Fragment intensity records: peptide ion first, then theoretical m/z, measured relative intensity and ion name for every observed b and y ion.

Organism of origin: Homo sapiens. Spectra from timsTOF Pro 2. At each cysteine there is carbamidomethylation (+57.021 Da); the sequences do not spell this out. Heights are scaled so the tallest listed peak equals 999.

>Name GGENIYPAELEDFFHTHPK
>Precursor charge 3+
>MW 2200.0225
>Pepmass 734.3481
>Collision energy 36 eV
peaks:
1) 358.14:999 b_4
2) 381.22:353 y_3
3) 471.22:682 b_5
4) 482.27:323 y_4
5) 514.75:682 y_8(2+)
6) 579.27:402 y_9(2+)
7) 619.33:408 y_5
8) 634.28:579 b_6
9) 635.81:457 y_10(2+)
10) 700.34:658 y_11(2+)
11) 735.85:603 y_12(2+)
12) 766.40:792 y_6
13) 784.38:774 y_13(2+)
14) 865.91:804 y_14(2+)
15) 913.47:225 y_7
16) 922.45:554 y_15(2+)
17) 979.48:597 y_16(2+)
18) 1028.49:67 y_8
19) 1157.54:646 y_9
20) 1399.66:201 y_11
//

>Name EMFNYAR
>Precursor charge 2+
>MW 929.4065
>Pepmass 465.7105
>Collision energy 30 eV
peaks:
1) 246.16:383 y_2
2) 409.22:537 y_3
3) 523.26:204 y_4
4) 670.33:999 y_5
5) 801.37:418 y_6
//

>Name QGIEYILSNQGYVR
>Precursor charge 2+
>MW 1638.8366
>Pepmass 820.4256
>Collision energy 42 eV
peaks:
1) 274.19:88 y_2
2) 299.17:86 b_3
3) 428.21:137 b_4
4) 437.25:111 y_3
5) 494.27:200 y_4
6) 591.28:159 b_5
7) 622.33:178 y_5
8) 704.36:264 b_6
9) 736.37:315 y_6
10) 817.45:170 b_7
11) 823.41:999 y_7
12) 904.48:60 b_8
13) 936.49:668 y_8
14) 1049.57:174 y_9
15) 1146.58:83 b_10
16) 1203.60:68 b_11
17) 1212.64:267 y_10
18) 1341.68:34 y_11
19) 1454.76:41 y_12
20) 1465.73:40 b_13
21) 1511.79:70 y_13
//

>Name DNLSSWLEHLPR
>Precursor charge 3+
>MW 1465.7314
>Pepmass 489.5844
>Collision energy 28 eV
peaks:
1) 230.08:634 b_2
2) 261.66:591 y_4(2+)
3) 272.17:340 y_2
4) 382.72:485 y_6(2+)
5) 385.26:497 y_3
6) 475.76:515 y_7(2+)
7) 519.28:931 y_8(2+)
8) 522.31:634 y_4
9) 562.80:421 y_9(2+)
10) 619.34:446 y_10(2+)
11) 651.36:999 y_5
12) 764.44:595 y_6
13) 950.52:383 y_7
14) 1037.55:408 y_8
15) 1124.58:417 y_9
//

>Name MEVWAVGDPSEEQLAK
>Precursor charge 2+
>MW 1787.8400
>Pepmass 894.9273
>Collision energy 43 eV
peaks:
1) 261.09:689 b_2
2) 331.23:304 y_3
3) 360.16:402 b_3
4) 546.24:500 b_4
5) 588.34:316 y_5
6) 617.28:999 b_5
7) 716.34:299 b_6
8) 717.38:591 y_6
9) 773.37:310 b_7
10) 804.41:52 y_7
11) 888.39:500 b_8
12) 901.46:580 y_8
13) 1016.49:471 y_9
14) 1073.51:763 y_10
15) 1172.58:327 y_11
16) 1201.52:488 b_11
17) 1243.62:419 y_12
18) 1330.56:132 b_12
19) 1429.70:138 y_13
20) 1642.74:138 b_15
//

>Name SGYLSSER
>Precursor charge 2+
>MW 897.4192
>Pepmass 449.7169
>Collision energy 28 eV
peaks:
1) 308.12:79 b_3
2) 391.19:77 y_3
3) 421.21:143 b_4
4) 478.23:999 y_4
5) 591.31:842 y_5
6) 595.27:61 b_6
7) 754.37:222 y_6
8) 811.39:109 y_7
//